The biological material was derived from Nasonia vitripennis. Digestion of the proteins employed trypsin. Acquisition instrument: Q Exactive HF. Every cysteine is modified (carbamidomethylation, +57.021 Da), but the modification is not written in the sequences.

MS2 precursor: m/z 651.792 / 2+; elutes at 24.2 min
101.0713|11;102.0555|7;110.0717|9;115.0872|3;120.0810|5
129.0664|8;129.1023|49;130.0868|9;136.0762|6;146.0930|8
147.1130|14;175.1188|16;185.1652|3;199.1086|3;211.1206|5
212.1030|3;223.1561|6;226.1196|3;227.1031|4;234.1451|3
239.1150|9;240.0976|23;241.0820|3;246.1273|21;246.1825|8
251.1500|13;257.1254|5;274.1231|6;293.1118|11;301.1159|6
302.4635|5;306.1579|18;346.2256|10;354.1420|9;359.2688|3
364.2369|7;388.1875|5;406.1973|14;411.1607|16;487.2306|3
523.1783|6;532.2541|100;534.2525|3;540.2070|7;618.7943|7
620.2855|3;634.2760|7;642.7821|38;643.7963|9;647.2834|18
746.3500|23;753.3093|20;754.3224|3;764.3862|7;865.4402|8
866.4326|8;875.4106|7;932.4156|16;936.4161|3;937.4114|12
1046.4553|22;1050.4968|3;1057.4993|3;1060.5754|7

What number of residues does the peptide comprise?
Number of residues: 11.

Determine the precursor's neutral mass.
1301.569 Da; that is (m/z − 1.00728) times 2.

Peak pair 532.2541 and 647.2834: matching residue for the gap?
A difference of 115.0293 is observed; it matches aspartate (D), residue mass 115.0269.

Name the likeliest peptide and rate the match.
{"QQNGEVDPEMR": "99%"}

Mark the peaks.
101.0713 [a1+], 102.0555 [E immonium], 175.1188 [y1+], 199.1086 [internal-PE-CO], 227.1031 [internal-PE], 239.1150 [b2-H2O+], 240.0976 [b2-NH3+], 257.1254 [b2+], 301.1159 [internal-NGE], 306.1579 [y2+], 354.1420 [b3-NH3+], 411.1607 [b4-NH3+], 532.2541 [y4+], 540.2070 [b5-NH3+], 642.7821 [parent-H2O++], 647.2834 [y5+], 746.3500 [y6+], 753.3093 [b7-H2O+], 932.4156 [y8+], 1046.4553 [y9+]

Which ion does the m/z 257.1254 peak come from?
That peak, m/z 257.1254, is b2+: the first 2 residues (QQ), charge 1+.

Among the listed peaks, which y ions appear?
y1, y2, y4, y5, y6, y8 and y9.

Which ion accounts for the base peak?
That's y4+ at m/z 532.2541, in other words the last 4 residues (PEMR), charge 1+.